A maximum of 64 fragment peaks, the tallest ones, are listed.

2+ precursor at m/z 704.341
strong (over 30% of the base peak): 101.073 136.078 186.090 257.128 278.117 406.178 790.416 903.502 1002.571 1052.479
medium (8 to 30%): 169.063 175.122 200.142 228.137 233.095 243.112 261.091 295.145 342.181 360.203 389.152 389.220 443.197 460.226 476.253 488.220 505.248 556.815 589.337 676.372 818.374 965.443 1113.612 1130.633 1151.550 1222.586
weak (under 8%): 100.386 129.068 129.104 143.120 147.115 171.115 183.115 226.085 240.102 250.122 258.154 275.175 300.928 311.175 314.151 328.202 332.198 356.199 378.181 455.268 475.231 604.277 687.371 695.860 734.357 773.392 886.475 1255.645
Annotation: y1 = 175.122 | y3 = 360.203 | y4 = 475.231 | y5 = 604.277 | y7 = 818.374 | y8 = 965.443 | y9 = 1052.479 | y10 = 1151.550 | y11 = 1222.586 | b2 = 186.090 | b3 = 257.128 | b4 = 356.199 | b2-NH3 = 169.063 | b3-NH3 = 240.102 | a4 = 328.202 | Imm-Q = 101.073
Proposed sequence: GQAVSFDVEDGQR
Estimated confidence: 0.99
Runners-up: none close
Formula: C58H90N18O23; Theoretical neutral mass: 1406.6426 Da; Intensity explained: 26%; Bond coverage: 9 of 12; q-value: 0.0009; Taxon: Brochothrix thermosphacta; Observed mass: 1406.667 Da; Termini: one end was not made by the enzyme

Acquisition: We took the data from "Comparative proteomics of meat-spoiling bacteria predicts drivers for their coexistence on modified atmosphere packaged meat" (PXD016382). Conditions of this sample: material: bacterial cells; medium: meat simulation medium; time: exponential growth phase. Digestion enzyme: trypsin. For these measurements the instrument was Q Exactive HF-X and fragmentation was done by HCD.